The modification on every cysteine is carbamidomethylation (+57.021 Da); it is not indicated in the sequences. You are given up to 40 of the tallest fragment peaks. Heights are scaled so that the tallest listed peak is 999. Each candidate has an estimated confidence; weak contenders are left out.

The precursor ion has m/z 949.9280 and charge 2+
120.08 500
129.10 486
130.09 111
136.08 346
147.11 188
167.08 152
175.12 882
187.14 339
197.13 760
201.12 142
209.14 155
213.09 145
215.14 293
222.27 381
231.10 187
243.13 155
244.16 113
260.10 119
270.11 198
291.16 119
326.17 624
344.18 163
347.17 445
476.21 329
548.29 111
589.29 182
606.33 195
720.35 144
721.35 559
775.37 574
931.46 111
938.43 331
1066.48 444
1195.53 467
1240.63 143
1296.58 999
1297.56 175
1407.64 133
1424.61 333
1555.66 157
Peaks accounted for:
175.12  y1
347.17  y3
476.21  y4
589.29  y5
775.37  y6
938.43  y7
1066.48  y8
1195.53  y9
1296.58  y10
1424.61  y11
1555.66  y12
215.14  b2
344.18  b3
197.13  b2-18
326.17  b3-18
187.14  a2
213.09  internal TE-18
231.10  internal TE
243.13  internal IE
260.10  internal MQ
136.08  immonium Y
Top hit: LTEMQTEQYWIEGDR [99%]
Mods: none
Formula: C82H123N21O29S
Theoretical neutral mass: 1897.8516 Da
Intensity explained: 67%
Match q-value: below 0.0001
Protein match: AFG1-like ATPase (Afg1l, Q3V384)
Location: 463-477
Taxon: Mus musculus
Precursor neutral mass: 1897.841 Da
Order not fixed by the main ion series: L1-T2, G13-D14

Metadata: Source organism: Mus musculus. Sample details: material: male germ cells; fraction: fraction 1. The proteins were cleaved with trypsin. Which instrument and fragmentation? Q Exactive HF and HCD.